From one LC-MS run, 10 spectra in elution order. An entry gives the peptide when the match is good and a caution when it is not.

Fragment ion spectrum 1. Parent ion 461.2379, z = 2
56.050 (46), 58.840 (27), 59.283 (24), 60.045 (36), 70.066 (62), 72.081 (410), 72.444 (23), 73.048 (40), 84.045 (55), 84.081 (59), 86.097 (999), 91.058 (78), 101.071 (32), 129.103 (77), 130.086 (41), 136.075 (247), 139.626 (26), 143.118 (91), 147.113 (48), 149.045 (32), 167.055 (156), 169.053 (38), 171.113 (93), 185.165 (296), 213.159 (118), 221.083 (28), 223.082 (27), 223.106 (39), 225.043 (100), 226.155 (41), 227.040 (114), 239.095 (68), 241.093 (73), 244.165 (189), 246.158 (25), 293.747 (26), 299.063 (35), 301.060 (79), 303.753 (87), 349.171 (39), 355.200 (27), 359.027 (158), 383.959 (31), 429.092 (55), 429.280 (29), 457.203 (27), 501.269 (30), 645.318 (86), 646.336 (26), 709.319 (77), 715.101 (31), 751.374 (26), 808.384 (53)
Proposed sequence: LGSYQEPK - good, 85% / something else - speculative, 15%
Explained intensity: 46%
Backbone bonds with an ion: 5 of 7
Neutral mass: 920.461 Da
Marked peaks:
| m/z | ion |
|---|---|
| 147.113 | y1 |
| 244.165 | y2 |
| 501.269 | y4 |
| 808.384 | y7 |
| 171.113 | b2 |
| 129.103 | y1-H2O |
| 130.086 | y1-NH3 |
| 226.155 | y2-H2O |
| 355.200 | y3-H2O |
| 143.118 | a2 |
| 60.045 | S immonium |
| 70.066 | P immonium |
| 84.045 | E-H2O immonium |
| 84.081 | K-NH3 immonium |
| 86.097 | L/I immonium |
| 101.071 | Q immonium |
| 136.075 | Y immonium |

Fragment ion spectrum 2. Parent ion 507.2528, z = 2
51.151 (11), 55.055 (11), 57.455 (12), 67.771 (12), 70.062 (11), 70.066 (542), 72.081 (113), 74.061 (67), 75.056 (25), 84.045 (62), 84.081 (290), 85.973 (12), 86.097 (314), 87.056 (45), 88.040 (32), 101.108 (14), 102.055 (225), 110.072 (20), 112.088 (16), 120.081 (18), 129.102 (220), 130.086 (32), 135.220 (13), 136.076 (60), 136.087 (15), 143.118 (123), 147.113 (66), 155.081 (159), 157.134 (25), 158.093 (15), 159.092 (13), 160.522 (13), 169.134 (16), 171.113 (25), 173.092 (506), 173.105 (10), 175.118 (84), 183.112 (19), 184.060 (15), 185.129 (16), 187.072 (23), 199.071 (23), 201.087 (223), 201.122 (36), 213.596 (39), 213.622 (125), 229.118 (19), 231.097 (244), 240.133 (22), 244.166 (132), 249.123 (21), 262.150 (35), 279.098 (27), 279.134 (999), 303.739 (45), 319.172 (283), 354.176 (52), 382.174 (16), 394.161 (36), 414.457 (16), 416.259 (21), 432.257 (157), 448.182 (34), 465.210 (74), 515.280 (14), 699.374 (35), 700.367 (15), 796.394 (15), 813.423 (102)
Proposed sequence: unknown
Neutral mass: 1012.491 Da

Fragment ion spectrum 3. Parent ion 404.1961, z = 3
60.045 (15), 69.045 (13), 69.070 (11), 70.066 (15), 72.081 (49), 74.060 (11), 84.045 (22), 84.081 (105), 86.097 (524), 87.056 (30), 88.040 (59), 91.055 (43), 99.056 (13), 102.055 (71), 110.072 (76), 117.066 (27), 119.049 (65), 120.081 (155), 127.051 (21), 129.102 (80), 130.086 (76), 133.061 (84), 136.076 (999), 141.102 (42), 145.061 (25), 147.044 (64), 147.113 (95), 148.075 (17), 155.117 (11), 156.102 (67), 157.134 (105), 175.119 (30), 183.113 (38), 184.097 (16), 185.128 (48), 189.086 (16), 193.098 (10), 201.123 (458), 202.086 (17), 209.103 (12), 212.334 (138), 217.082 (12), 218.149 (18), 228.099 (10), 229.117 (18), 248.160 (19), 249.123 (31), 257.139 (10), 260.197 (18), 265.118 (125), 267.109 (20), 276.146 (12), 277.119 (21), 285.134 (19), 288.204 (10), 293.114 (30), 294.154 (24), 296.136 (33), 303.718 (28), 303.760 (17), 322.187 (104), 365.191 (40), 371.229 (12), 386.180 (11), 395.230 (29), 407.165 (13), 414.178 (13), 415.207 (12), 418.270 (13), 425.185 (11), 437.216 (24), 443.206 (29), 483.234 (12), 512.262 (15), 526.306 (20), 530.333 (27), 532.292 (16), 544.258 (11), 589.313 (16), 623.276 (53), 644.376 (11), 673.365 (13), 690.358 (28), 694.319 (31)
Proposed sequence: DIYETGHFTK - fair, 70% / something else - speculative, 30%
Neutral mass: 1209.566 Da
Marked peaks:
| m/z | ion |
|---|---|
| 147.113 | y1 |
| 74.060 | y1++ |
| 248.160 | y2 |
| 395.230 | y3 |
| 532.292 | y4 |
| 589.313 | y5 |
| 690.358 | y6 |
| 229.117 | b2 |
| 129.102 | y1-H2O |
| 130.086 | y1-NH3 |
| 88.040 | a1 |
| 201.123 | a2 |
| 249.123 | internal-FT |
| 257.139 | internal-HF-CO |
| 265.118 | internal-YE-CO |
| 285.134 | internal-HF |
| 293.114 | internal-YE |
| 296.136 | internal-TGH |
| 386.180 | internal-HFT |
| 443.206 | internal-TGHF |
| 84.045 | E-H2O immonium |
| 84.081 | K-NH3 immonium |
| 86.097 | L/I immonium |
| 102.055 | E immonium |
| 110.072 | H immonium |
| 120.081 | F immonium |
| 136.076 | Y immonium |

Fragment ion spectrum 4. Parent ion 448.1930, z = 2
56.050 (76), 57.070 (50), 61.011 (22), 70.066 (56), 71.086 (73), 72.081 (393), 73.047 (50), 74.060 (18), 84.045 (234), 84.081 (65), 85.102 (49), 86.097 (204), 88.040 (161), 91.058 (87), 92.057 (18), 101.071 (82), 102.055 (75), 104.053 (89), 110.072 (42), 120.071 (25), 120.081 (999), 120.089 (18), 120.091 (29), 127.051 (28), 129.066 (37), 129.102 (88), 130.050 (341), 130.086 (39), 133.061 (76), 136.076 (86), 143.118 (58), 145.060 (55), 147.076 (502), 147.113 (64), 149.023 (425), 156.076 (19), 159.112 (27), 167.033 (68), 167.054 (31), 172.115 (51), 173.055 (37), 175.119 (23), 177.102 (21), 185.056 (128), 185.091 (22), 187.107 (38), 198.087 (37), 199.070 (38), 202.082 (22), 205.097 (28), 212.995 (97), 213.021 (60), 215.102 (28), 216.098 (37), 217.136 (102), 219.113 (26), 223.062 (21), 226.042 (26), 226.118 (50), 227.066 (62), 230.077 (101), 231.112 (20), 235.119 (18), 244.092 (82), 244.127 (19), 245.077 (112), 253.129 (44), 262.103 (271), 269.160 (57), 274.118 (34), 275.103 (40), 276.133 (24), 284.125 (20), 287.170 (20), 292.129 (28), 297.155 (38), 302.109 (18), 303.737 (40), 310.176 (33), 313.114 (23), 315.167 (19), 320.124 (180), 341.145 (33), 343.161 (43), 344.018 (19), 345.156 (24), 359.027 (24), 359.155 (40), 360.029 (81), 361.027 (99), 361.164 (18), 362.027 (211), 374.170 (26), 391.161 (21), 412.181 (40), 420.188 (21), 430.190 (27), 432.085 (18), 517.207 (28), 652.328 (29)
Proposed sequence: DGFAGSVDQ - fair, 65% / something else - speculative, 35%
Neutral mass: 894.371 Da
Marked peaks:
| m/z | ion |
|---|---|
| 147.076 | y1 |
| 262.103 | y2 |
| 173.055 | b2 |
| 320.124 | b3 |
| 391.161 | b4 |
| 129.066 | y1-H2O |
| 130.050 | y1-NH3 |
| 244.092 | y2-H2O |
| 245.077 | y2-NH3 |
| 343.161 | y3-H2O |
| 430.190 | y4-H2O |
| 517.207 | b6-H2O |
| 88.040 | a1 |
| 145.060 | a2 |
| 292.129 | a3 |
| 159.112 | internal-SV-CO |
| 177.102 | internal-GF-CO |
| 187.107 | internal-SV |
| 198.087 | internal-AGS-H2O |
| 205.097 | internal-GF |
| 215.102 | internal-VD |
| 216.098 | internal-AGS |
| 219.113 | internal-FA |
| 226.118 | internal-GSV-H2O |
| 244.127 | internal-GSV |
| 276.133 | internal-GFA |
| 315.167 | internal-AGSV |
| 359.155 | internal-GSVD |
| 72.081 | V immonium |
| 84.045 | Q-NH3 immonium |
| 101.071 | Q immonium |
| 120.081 | F immonium |

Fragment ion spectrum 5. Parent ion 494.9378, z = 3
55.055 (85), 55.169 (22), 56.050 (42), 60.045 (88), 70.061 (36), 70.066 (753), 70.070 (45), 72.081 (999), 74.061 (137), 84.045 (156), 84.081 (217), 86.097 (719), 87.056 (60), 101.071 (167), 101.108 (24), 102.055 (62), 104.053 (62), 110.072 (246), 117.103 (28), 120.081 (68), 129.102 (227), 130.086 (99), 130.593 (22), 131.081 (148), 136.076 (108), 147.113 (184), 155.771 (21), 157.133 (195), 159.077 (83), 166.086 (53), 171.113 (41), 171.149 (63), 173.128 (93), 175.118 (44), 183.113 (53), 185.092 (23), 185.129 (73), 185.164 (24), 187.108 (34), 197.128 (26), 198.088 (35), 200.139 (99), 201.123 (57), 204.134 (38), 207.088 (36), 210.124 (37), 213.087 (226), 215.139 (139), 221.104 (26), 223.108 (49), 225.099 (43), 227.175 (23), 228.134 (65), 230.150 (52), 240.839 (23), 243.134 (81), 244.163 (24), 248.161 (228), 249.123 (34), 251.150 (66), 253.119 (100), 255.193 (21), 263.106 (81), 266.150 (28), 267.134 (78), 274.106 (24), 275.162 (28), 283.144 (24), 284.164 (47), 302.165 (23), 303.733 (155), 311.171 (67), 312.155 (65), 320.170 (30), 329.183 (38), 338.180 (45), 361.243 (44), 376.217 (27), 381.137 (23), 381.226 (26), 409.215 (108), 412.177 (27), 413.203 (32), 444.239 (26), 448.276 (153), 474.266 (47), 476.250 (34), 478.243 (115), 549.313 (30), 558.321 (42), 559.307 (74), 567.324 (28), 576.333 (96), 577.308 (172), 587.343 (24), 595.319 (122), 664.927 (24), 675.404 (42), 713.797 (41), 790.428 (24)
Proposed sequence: SALHSVPDVQSITK selected as M+1 - good, 90%
Explained intensity: 77%
Backbone bonds with an ion: 10 of 13
Neutral mass: 1481.792 Da (M+1 peak)
Marked peaks:
| m/z | ion |
|---|---|
| 147.113 | y1 |
| 74.061 | y1++ |
| 248.161 | y2 |
| 361.243 | y3 |
| 448.276 | y4 |
| 576.333 | y5 |
| 675.404 | y6 |
| 790.428 | y7 |
| 444.239 | y8++ |
| 159.077 | b2 |
| 409.215 | b4 |
| 595.319 | b6 |
| 129.102 | y1-H2O |
| 130.086 | y1-NH3 |
| 230.150 | y2-H2O |
| 558.321 | y5-H2O |
| 559.307 | y5-NH3 |
| 478.243 | b5-H2O |
| 577.308 | b6-H2O |
| 60.045 | a1 |
| 131.081 | a2 |
| 244.163 | a3 |
| 381.226 | a4 |
| 567.324 | a6 |
| 157.133 | internal-AL-CO |
| 173.128 | internal-SI-CO |
| 183.113 | internal-SI-H2O |
| 185.092 | internal-PD-CO |
| 185.129 | internal-AL |
| 187.108 | internal-SV |
| 197.128 | internal-VP |
| 200.139 | internal-VQ-CO |
| 201.123 | internal-SI |
| 207.088 | internal-HS-H2O |
| 213.087 | internal-PD |
| 215.139 | internal-IT |
| 225.099 | internal-HS |
| 228.134 | internal-VQ |
| 251.150 | internal-LH |
| 311.171 | internal-QSI-H2O |
| 312.155 | internal-VPD |
| 320.170 | internal-LHS-H2O |
| 329.183 | internal-QSI |
| 338.180 | internal-LHS |
| 70.066 | P immonium |
| 72.081 | V immonium |
| 84.045 | Q-NH3 immonium |
| 84.081 | K-NH3 immonium |
| 86.097 | L/I immonium |
| 101.071 | Q immonium |
| 101.108 | K immonium |
| 110.072 | H immonium |

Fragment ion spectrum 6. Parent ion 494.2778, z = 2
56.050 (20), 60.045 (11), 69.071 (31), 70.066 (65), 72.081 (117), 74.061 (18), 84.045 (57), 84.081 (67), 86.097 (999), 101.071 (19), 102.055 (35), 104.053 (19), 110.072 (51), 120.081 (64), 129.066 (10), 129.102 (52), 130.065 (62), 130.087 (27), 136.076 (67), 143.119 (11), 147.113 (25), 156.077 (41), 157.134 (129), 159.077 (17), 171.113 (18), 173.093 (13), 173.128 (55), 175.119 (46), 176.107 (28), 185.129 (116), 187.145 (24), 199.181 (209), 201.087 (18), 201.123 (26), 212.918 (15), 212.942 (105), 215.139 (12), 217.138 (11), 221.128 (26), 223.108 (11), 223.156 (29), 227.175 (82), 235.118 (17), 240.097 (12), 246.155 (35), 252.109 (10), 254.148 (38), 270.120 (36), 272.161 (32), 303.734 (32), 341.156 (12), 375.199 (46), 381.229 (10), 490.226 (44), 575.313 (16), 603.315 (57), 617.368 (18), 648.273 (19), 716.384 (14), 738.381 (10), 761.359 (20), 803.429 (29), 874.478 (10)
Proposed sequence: IASAQEQIK - tentative, 50% / something else - tentative, 50%
Neutral mass: 986.541 Da
Marked peaks:
| m/z | ion |
|---|---|
| 147.113 | y1 |
| 803.429 | y7 |
| 185.129 | b2 |
| 272.161 | b3 |
| 129.102 | y1-H2O |
| 130.087 | y1-NH3 |
| 254.148 | b3-H2O |
| 157.134 | a2 |
| 159.077 | internal-AS |
| 60.045 | S immonium |
| 84.045 | E-H2O immonium |
| 84.081 | K-NH3 immonium |
| 86.097 | L/I immonium |
| 101.071 | Q immonium |
| 102.055 | E immonium |

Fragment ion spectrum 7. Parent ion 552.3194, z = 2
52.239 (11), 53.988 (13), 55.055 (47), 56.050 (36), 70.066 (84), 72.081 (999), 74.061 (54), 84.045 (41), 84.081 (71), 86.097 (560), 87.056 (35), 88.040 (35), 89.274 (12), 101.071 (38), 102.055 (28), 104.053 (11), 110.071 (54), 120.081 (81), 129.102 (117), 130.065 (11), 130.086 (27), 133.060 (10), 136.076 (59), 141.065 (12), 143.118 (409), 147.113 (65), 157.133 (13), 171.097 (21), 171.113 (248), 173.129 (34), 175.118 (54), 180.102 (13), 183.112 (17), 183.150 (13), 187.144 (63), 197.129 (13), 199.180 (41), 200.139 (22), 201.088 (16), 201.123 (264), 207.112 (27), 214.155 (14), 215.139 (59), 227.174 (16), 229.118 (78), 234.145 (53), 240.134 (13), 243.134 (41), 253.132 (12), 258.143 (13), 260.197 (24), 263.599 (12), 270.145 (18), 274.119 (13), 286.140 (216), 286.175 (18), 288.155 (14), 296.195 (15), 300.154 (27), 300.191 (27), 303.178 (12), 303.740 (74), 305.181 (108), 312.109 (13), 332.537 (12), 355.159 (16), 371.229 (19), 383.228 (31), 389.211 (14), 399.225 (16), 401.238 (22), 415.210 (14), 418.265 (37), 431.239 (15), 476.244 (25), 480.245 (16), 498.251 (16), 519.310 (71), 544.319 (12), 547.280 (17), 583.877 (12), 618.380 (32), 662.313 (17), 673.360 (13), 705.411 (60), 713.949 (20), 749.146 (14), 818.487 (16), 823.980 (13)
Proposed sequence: unassigned
Neutral mass: 1102.624 Da

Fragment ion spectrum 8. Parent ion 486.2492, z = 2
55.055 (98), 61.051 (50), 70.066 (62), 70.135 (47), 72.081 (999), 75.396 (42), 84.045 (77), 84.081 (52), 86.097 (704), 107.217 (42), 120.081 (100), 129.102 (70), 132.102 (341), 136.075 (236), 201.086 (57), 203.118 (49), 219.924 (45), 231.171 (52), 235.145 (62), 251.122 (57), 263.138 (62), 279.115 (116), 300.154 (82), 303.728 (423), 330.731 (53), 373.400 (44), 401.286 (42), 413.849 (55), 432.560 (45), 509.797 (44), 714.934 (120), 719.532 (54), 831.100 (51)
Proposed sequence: unidentified
Neutral mass: 970.484 Da

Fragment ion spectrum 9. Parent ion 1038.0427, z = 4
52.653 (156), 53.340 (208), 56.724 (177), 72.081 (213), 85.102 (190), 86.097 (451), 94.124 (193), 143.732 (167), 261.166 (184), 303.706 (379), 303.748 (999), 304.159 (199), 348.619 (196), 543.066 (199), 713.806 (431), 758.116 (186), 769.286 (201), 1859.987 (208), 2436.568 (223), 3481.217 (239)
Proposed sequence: no peptide assigned
Neutral mass: 4148.142 Da

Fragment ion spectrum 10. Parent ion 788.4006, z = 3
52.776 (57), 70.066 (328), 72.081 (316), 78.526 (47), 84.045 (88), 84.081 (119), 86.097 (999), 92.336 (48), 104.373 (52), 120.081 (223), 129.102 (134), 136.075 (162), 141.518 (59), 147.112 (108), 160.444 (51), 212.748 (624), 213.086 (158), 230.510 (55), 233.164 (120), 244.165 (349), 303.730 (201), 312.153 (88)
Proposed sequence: no reliable match
Neutral mass: 2362.180 Da

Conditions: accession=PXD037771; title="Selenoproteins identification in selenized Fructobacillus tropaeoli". The biological material was derived from Fructobacillus tropaeoli. The enzyme used for digestion was trypsin. Setup: Q Exactive HF, HCD.